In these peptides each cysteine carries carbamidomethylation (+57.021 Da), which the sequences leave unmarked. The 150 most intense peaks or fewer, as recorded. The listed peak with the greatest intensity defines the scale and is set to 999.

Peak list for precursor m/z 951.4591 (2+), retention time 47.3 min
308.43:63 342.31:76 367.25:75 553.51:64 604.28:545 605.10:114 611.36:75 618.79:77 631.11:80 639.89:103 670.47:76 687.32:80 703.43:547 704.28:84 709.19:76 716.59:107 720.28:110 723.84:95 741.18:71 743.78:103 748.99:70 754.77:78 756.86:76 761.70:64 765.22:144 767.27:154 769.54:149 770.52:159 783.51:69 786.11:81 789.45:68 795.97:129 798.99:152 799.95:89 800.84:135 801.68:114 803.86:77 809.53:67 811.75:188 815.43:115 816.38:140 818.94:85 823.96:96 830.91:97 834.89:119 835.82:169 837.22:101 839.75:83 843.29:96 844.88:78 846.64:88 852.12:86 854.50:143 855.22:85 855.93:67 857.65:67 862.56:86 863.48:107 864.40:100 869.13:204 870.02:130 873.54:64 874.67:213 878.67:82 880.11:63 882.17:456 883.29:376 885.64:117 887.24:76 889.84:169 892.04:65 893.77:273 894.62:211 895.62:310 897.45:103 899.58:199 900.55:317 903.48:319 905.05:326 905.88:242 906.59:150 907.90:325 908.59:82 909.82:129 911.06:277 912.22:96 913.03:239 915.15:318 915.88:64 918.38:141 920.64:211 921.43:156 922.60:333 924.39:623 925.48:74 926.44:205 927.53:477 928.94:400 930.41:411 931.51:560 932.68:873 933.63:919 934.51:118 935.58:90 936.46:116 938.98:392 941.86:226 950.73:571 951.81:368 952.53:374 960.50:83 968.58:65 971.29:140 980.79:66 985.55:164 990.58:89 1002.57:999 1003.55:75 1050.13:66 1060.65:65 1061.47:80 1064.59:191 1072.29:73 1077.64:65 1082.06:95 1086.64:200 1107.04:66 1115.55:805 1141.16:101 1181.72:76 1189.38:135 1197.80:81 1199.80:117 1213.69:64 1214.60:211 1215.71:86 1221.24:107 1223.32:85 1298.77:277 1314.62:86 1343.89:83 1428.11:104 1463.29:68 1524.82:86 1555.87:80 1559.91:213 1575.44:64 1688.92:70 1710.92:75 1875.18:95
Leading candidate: NVETDEVLADLVEDGQR, 99%
Elemental formula: C78H128N22O33; Calculated mass: 1900.9014 Da; Error: +1.2 ppm; Share of listed intensity explained: 23%; Protein match: GTPase Obg (obg, Q99TK9); Taxon: Staphylococcus aureus; Neutral mass: 1900.904 Da
Matched peaks:
y3-H2O: 342.31
y5: 604.28
y5 isotope: 605.10
b6-H2O: 670.47
y6: 703.43
y6 isotope: 704.28
y7: 816.38
b8: 900.55
y8: 931.51
y9-NH3: 985.55
y9: 1002.57
y9 isotope: 1003.55
b10: 1086.64
y10: 1115.55
b11-H2O: 1181.72
b11: 1199.80
y11: 1214.60
y11 isotope: 1215.71
b12: 1298.77
y12: 1343.89
b14-H2O: 1524.82
y14: 1559.91
y15: 1688.92
b16-NH3: 1710.92

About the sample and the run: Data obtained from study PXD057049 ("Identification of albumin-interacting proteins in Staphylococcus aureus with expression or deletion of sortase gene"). The sample material stems from Staphylococcus aureus. Sample details: genotype: srtA deletion; treatment: albumin bait; extract: albumin pull-down. Enzyme used for proteolysis: trypsin. Instrument used: LTQ Orbitrap Elite. Fragmentation used: CID. Expect fragment mass errors of up to 0.5 m/z.